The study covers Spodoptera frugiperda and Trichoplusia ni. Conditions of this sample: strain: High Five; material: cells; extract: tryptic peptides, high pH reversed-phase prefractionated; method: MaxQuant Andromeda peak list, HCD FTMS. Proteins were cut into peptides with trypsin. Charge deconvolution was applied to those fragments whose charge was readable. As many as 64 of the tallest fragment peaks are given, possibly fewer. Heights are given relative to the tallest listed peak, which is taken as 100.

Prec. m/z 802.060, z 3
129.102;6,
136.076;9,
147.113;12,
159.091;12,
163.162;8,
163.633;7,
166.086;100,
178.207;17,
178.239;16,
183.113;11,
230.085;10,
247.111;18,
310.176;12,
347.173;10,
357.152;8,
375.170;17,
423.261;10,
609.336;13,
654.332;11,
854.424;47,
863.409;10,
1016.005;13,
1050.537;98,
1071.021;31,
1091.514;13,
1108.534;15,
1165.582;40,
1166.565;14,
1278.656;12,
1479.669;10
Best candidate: VM[Oxidation]QIESDHGLIDPVMNWLYK (99%)
Mods: oxidation on M2
Calculated mass: 2403.1603 Da
Bond coverage: 9 of 19
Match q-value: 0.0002
From protein: MMS19 nucleotide excision repair protein (LOC113505769, A0A7E5WW46)
Residues: 581-600
Protein's organism: Trichoplusia ni
Neutral mass: 2403.158 Da
Order taken from the database: V1-M2, I4-L10, I11-D12, P13-V14, M15-N16
Ion assignments: y8 1050.537, y6 854.424, y18-NH3^2+ 1071.021, b2 247.111, b3 375.170, y4 609.336, y2 310.176, y10 1278.656, imm(W) 159.091, y1 147.113, b2-CH4SO 183.113, y3 423.261, a3 347.173, imm(Y) 136.076, y1-H2O 129.102